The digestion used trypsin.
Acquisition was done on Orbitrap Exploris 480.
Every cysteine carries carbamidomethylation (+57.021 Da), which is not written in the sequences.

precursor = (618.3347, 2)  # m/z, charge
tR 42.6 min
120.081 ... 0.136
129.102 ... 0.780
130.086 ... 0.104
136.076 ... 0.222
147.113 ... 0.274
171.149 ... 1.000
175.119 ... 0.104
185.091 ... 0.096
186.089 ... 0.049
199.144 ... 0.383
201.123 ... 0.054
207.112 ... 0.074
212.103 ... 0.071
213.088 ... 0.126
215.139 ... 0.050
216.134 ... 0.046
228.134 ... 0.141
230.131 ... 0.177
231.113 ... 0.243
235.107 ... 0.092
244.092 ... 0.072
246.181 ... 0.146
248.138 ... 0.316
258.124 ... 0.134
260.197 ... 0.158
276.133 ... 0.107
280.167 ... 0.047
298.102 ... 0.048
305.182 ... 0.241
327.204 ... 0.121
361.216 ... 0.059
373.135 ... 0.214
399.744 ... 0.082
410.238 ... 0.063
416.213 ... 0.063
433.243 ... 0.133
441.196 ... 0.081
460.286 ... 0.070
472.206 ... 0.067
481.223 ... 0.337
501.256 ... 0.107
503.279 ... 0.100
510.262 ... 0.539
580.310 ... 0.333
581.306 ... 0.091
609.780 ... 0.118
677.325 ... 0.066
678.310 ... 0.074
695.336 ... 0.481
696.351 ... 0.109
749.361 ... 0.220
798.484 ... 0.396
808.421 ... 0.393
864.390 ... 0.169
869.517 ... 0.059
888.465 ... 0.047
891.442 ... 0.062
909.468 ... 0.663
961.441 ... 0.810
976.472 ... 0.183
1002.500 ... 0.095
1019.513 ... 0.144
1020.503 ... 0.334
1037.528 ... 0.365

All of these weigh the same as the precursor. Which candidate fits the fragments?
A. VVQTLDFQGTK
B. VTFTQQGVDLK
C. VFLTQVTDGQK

Answer: A
Matching the b and y ions to the spectrum gives 10 for A, 5 for B and 1 for C.

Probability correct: 0.99
Assigned peaks:
- 120.081: Imm-F
- 129.102: y(1)-H2O
- 130.086: y(1)-NH3
- 147.113: y(1)
- 171.149: a(2)
- 186.089: int(QG)
- 199.144: b(2)
- 215.139: int(TL)
- 228.134: int(VQ)
- 305.182: y(3)
- 327.204: b(3)
- 410.238: b(4)-H2O
- 416.213: y(4)-NH3
- 433.243: y(4)
- 510.262: y(9)-H2O(2+)
- 580.310: y(5)
- 677.325: y(6)-H2O
- 678.310: y(6)-NH3
- 695.336: y(6)
- 808.421: y(7)
- 909.468: y(8)
- 1019.513: y(9)-H2O
- 1020.503: y(9)-NH3
- 1037.528: y(9)
Likely interfering peptide: QFPDECVSVR (2+, m/z 618.79): y(1) 175.119, b(2) 276.133, y(4) 460.286, y(6) 749.361, y(7) 864.390, y(8) 961.441